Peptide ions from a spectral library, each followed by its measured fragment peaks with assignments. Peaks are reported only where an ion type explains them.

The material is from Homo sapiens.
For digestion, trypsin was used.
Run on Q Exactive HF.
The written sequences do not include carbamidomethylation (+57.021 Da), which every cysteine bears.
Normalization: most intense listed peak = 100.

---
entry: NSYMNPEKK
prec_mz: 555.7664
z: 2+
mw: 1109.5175
ions:
- [129.1026, 100, "y1-H2O"]
- [136.0753, 93, "immonium Y"]
- [147.1126, 23, "y1"]
- [174.0872, 14, "a2"]
- [275.2088, 19, "y2"]
- [355.1964, 23, "int(PEK)"]
- [365.1427, 13, "b3"]
- [501.3009, 58, "y4"]
- [615.3529, 22, "y5"]
- [746.3865, 27, "y6"]
- [909.4580, 24, "y7"]
Posterior probability: 0.99

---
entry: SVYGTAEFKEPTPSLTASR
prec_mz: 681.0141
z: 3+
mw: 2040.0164
ions:
- [120.0809, 6, "immonium F"]
- [136.0759, 54, "immonium Y"]
- [159.1129, 100, "a2"]
- [173.0920, 4, "int(TA)"]
- [175.1193, 7, "y1"]
- [185.0918, 4, "int(PS)"]
- [187.1078, 35, "b2"]
- [221.0913, 5, "int(YG)"]
- [276.1705, 7, "int(FK)"]
- [322.1393, 5, "int(YGT)"]
- [366.2054, 20, "y7^2"]
- [405.2147, 5, "int(EFK)"]
- [434.2358, 16, "y4"]
- [634.3510, 16, "y6"]
- [731.4051, 56, "y7"]
- [846.4285, 7, "y16^2"]
- [911.4867, 6, "y9-H2O"]
- [927.9657, 7, "y17^2"]
- [929.5070, 71, "y9"]
- [1058.5371, 24, "y10"]
- [1186.6301, 9, "y11"]
- [1333.7012, 5, "y12"]
Posterior probability: 0.99

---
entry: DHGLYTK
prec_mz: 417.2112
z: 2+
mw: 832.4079
ions:
- [110.0715, 31, "immonium H"]
- [129.1024, 100, "y1-H2O"]
- [130.0861, 35, "y1-NH3"]
- [136.0757, 28, "immonium Y"]
- [147.1126, 42, "y1"]
- [225.0984, 10, "a2"]
- [248.1598, 26, "y2"]
- [253.0926, 48, "b2"]
- [292.1011, 8, "b3-H2O"]
- [310.1135, 27, "b3"]
- [359.6960, 11, "y6^2"]
- [411.2248, 8, "y3"]
- [423.1998, 30, "b4"]
- [581.3304, 31, "y5"]
Posterior probability: 0.99

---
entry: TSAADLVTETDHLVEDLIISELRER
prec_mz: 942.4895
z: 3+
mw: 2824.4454
ions:
- [143.0813, 5, "int(AA)"]
- [161.0917, 8, "a2"]
- [171.0763, 19, "b2-H2O"]
- [175.1195, 10, "y1"]
- [189.0866, 10, "b2"]
- [242.1136, 25, "b3-H2O"]
- [258.1092, 11, "int(AAD)"]
- [260.1250, 14, "b3"]
- [331.1588, 5, "b4"]
- [345.1407, 7, "int(SAAD)"]
- [428.1788, 14, "b5-H2O"]
- [446.1881, 18, "b5"]
- [541.2594, 11, "b6-H2O"]
- [559.2703, 11, "b6"]
- [564.8378, 9, "y9^2"]
- [573.3417, 6, "y4"]
- [792.9491, 4, "y13^2"]
- [861.4810, 82, "y14^2"]
- [919.0026, 10, "y15^2"]
- [969.5188, 28, "y16^2"]
- [1034.0404, 21, "y17^2"]
- [1062.5519, 5, "b20^2"]
- [1075.5587, 10, "y18-H2O^2"]
- [1084.5645, 100, "y18^2"]
- [1125.0927, 9, "y19-H2O^2"]
- [1128.6648, 13, "y9"]
- [1134.1008, 57, "y19^2"]
- [1182.1241, 5, "y20-NH3^2"]
- [1190.6390, 24, "y20^2"]
- [1239.6331, 5, "y21-NH3^2"]
- [1243.6915, 4, "y10"]
- [1248.1523, 26, "y21^2"]
- [1283.6700, 12, "y22^2"]
- [1319.1735, 6, "y23^2"]
Posterior probability: 0.99

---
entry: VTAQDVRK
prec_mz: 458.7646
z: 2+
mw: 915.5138
ions:
- [101.0715, 9, "immonium Q"]
- [129.1024, 100, "y1-H2O"]
- [130.0864, 28, "y1-NH3"]
- [145.0967, 14, "int(TA-CO)"]
- [147.1136, 23, "y1"]
- [173.0927, 9, "int(TA)"]
- [173.1286, 36, "a2"]
- [183.1128, 37, "b2-H2O"]
- [201.1241, 29, "b2"]
- [314.6736, 9, "y5-NH3^2"]
- [358.7070, 14, "y6^2"]
- [402.2841, 53, "y3"]
- [409.2293, 26, "y7^2"]
- [414.1993, 8, "int(AQDV)"]
- [449.7523, 11, "precursor-H2O^2"]
- [517.3058, 15, "y4"]
- [645.3651, 26, "y5"]
- [716.3995, 76, "y6"]
- [817.4498, 43, "y7"]
Posterior probability: 0.99